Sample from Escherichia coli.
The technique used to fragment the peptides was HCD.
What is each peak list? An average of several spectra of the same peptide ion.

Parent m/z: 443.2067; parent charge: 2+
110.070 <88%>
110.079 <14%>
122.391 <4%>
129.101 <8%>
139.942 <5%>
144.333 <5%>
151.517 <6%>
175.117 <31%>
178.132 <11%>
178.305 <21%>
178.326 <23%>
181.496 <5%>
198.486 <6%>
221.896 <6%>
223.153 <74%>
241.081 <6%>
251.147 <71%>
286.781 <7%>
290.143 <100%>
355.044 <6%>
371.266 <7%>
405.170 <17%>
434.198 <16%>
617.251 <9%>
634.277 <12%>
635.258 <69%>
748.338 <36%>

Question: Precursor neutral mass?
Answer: (m/z − 1.00728) × 2 = 884.399 Da.

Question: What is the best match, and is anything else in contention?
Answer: HLTEN(+0.98)DR (0.99)

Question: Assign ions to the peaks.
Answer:
- y2, 290.143
- imm H, 110.070
- a2, 223.153
- b2, 251.147
- y5, 635.258
- y6, 748.338
- y1, 175.117
- y3, 405.170
- parent-18(2+), 434.198
- y5-18, 617.251